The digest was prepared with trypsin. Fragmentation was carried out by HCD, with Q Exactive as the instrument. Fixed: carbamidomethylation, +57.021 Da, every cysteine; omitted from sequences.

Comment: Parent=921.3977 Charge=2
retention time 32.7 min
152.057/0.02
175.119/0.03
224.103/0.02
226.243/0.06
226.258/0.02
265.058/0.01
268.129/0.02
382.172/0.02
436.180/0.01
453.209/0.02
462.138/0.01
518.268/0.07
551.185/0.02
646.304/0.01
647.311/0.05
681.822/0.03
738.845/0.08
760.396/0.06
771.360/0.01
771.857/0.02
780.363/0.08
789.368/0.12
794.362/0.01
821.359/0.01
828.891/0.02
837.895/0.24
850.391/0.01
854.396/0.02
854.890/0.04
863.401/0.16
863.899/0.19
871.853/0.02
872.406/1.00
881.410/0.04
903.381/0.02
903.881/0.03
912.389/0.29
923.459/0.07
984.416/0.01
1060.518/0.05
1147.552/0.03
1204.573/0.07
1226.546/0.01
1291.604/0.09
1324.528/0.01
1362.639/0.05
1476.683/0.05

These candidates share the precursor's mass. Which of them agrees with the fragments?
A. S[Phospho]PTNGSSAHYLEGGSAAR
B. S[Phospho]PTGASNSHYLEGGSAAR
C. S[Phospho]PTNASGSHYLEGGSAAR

Option: C; peptide: S[Phospho]PTNASGSHYLEGGSAAR.

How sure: almost certain
Matched peaks: [(872.41, "precursor-H3PO4^2+"), (912.39, "precursor-H2O^2+"), (837.90, "y17^2+"), (789.37, "y16^2+"), (1291.60, "y13"), (780.36, "y16-H2O^2+"), (738.85, "y15^2+"), (518.27, "y6"), (923.46, "y9"), (1204.57, "y12"), (760.40, "y8"), (1060.52, "y10"), (647.31, "y7"), (1362.64, "y14"), (1476.68, "y15"), (1147.55, "y11"), (175.12, "y1"), (681.82, "y14^2+"), (268.13, "b3-H3PO4"), (453.21, "b5-H3PO4"), (828.89, "y17-H2O^2+"), (382.17, "b4-H3PO4"), (551.19, "b5"), (646.30, "y13^2+"), (821.36, "b9-H3PO4"), (1226.55, "b12-H3PO4"), (462.14, "b4-H2O"), (1324.53, "b12"), (984.42, "b10-H3PO4"), (265.06, "b2")]